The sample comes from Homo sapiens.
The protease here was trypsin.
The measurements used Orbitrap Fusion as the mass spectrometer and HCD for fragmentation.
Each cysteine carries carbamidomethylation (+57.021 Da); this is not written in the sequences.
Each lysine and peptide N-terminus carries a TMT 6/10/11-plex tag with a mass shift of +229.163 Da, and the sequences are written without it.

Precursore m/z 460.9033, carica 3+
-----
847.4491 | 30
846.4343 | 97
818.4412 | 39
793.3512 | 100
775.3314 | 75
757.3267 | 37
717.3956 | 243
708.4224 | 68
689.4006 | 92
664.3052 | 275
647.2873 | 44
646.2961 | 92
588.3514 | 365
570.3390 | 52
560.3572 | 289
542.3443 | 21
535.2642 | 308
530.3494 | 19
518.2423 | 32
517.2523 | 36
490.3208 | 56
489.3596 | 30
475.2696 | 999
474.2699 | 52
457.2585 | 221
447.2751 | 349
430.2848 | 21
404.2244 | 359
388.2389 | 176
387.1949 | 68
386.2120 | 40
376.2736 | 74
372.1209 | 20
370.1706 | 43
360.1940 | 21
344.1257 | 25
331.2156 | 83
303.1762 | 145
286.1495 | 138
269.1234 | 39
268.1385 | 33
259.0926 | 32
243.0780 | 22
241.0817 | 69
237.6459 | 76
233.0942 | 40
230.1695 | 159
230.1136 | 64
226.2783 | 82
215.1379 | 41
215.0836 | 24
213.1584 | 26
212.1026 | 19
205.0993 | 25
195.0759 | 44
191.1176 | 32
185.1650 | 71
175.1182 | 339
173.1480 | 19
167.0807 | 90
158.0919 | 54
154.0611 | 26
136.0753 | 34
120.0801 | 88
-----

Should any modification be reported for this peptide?
No modification to report.

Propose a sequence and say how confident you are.
TGSLEEMTQR (prob. 0.99)

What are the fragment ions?
b(3)	475.2696
b(4)	588.3514
y(3)	404.2244
a(3)	447.2751
y(1)	175.1182
y(4)	535.2642
a(4)	560.3572
y(5)	664.3052
b(5)	717.3956
b(3)-H2O	457.2585
b(2)	388.2389
tag ion	230.1695
y(2)	303.1762
y(2)-NH3	286.1495
y(6)	793.3512
b(6)	846.4343
y(5)-H2O	646.2961
a(5)	689.4006
b(1)	331.2156
y(6)-H2O	775.3314
internal EE-H2O	241.0817
y(3)-NH3	387.1949
internal TQ	230.1136
y(1)-NH3	158.0919
b(4)-H2O	570.3390
internal MT	233.0942
y(3)-H2O	386.2120
a(6)	818.4412
y(4)-H2O	517.2523
y(4) 2+	268.1385
y(4)-NH3	518.2423
internal EE	259.0926
internal MT-CO	205.0993
internal MT-H2O	215.0836
internal TQ-H2O	212.1026